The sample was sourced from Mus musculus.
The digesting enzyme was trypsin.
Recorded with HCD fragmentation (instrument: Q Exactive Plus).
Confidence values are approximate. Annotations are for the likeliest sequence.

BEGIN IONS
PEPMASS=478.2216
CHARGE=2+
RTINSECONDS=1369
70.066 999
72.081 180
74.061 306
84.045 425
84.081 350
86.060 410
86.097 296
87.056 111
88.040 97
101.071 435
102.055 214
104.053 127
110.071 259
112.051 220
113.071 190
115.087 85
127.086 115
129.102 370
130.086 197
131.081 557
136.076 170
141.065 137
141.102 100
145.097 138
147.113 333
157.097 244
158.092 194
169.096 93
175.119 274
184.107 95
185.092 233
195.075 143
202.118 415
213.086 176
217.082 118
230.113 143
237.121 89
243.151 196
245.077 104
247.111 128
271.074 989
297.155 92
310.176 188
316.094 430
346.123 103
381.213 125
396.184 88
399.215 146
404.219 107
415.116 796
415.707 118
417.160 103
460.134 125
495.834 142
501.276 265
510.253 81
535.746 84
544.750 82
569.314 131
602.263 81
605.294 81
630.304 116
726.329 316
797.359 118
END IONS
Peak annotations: 147.113 (y1), 310.176 (y2), 381.213 (y3), 510.253 (y4), 726.329 (y6), 797.359 (y7), 230.113 (b2), 129.102 (y1-H2O), 130.086 (y1-NH3), 131.081 (a1), 202.118 (a2), 74.061 (imm T), 84.045 (imm E-H2O), 84.081 (imm K-NH3), 88.040 (imm D), 102.055 (imm E), 136.076 (imm Y)
Top candidate: [Carbamidomethyl]-TATDEAYK, more likely than not
Observed mass: 954.429 Da